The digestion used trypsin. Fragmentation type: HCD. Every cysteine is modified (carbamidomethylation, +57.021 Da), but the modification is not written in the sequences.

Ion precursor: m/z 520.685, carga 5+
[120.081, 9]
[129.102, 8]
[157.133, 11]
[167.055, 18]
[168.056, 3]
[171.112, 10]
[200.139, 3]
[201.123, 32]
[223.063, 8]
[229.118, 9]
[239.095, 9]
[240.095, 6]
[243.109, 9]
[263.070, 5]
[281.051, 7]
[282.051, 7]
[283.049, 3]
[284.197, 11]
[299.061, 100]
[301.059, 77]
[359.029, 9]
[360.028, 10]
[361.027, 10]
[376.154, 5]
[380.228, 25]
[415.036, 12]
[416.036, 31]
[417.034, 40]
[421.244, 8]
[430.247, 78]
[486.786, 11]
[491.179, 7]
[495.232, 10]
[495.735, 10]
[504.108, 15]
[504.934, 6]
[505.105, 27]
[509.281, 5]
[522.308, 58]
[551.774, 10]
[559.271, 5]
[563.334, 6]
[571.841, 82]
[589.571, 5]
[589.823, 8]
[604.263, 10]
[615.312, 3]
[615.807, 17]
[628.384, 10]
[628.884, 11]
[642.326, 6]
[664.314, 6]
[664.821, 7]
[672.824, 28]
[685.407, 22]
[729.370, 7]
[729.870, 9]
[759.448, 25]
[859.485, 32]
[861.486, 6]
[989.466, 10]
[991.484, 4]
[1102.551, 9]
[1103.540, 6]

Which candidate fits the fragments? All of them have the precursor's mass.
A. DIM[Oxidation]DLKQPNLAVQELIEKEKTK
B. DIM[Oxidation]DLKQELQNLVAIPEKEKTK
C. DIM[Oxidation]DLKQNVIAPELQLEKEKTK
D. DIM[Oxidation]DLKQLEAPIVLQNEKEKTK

B fits best.

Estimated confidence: confident, 99%
Ions assigned: [(571.841, "y10++"), (430.247, "y7++"), (522.308, "y9++"), (859.485, "y7"), (201.123, "a2"), (672.824, "b11++"), (685.407, "y12++"), (615.807, "b10++"), (284.197, "int(LVA)"), (628.884, "y11++ isotope"), (486.786, "y8++"), (495.735, "b8++ isotope"), (171.112, "int(VA)"), (604.263, "b5"), (551.774, "b9++"), (495.232, "b8++"), (628.384, "y11++"), (989.466, "b8"), (729.870, "b12++ isotope"), (1102.551, "b9"), (229.118, "b2"), (243.109, "int(QN)"), (421.244, "y7-H2O++"), (129.102, "y1-H2O"), (491.179, "b4"), (729.370, "b12++"), (664.821, "b11-NH3++ isotope"), (664.314, "b11-NH3++"), (563.334, "y10-NH3++"), (861.486, "y15-H2O++"), (376.154, "b3"), (263.070, "int(M[Oxidation]D)")]